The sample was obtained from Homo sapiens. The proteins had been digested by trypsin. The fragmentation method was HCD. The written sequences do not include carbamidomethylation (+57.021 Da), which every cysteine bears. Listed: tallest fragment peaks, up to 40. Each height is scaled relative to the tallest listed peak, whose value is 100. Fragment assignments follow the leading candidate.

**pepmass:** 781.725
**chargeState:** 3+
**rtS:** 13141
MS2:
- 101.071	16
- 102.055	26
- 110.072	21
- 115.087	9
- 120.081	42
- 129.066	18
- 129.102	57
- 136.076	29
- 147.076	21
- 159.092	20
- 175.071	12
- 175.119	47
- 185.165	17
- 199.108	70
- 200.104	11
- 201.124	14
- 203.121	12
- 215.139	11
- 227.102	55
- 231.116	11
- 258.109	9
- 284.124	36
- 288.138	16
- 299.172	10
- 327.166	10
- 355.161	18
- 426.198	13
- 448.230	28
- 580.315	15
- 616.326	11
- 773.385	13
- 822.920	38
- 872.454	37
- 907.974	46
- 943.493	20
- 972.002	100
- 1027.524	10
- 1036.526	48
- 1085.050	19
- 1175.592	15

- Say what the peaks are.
  175.119 y1; 448.230 y3; 580.315 y9^2+; 773.385 y12^2+; 822.920 y13^2+; 872.454 y14^2+; 907.974 y15^2+; 943.493 y16^2+; 972.002 y17^2+; 1036.526 y18^2+; 1085.050 y19^2+; 175.071 b2; 1027.524 y18-18^2+; 147.076 a2; 129.066 int. GA; 199.108 int. PE-28; 200.104 int. GAA; 227.102 int. PE; 258.109 int. QE; 284.124 int. PEG; 299.172 int. GAAV; 355.161 int. PEGA; 426.198 int. PEGAA; 101.071 imm. Q; 102.055 imm. E; 159.092 imm. W

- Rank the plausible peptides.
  {"SSPEGAAVVQEELRELAESWR": "confident"}

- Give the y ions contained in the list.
  y1, y3, y9, y12, y13, y14, y15, y16, y17, y18 and y19.